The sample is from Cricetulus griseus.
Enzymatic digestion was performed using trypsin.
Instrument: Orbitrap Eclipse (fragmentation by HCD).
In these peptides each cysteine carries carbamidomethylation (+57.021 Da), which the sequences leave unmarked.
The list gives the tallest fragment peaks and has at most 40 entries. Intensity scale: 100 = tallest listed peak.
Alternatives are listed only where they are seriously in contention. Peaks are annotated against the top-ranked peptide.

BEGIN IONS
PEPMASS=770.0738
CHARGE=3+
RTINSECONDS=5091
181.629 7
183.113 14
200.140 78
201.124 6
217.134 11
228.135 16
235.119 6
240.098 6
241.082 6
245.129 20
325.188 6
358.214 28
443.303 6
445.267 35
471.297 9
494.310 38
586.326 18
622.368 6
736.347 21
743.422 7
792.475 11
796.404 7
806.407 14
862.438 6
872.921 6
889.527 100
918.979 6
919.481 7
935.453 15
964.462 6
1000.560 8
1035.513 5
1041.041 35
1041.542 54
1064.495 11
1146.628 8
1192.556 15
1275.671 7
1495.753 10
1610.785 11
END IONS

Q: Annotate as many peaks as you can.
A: a2 at 200.14, int PF-CO at 217.13, b2 at 228.14, int PH at 235.12, int PF at 245.13, b3 at 325.19, int LPF at 358.21, y8++ at 445.27, int LPFL at 471.30, y4 at 494.31, int PFLID at 586.33, y5 at 622.37, y7 at 792.48, y15++ at 862.44, y8 at 889.53, y16++ at 918.98, y16++ isotope at 919.48, y9-NH3 at 1000.56, y18++ at 1041.04, y18++ isotope at 1041.54, y10 at 1146.63, y11 at 1275.67, y13 at 1495.75, y14 at 1610.79

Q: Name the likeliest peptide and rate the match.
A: NLPFLIDGYEEQPGLQPHIK (0.99)

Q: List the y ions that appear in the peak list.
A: y4, y5, y7, y8, y10, y11, y13, y14, y15, y16 and y18.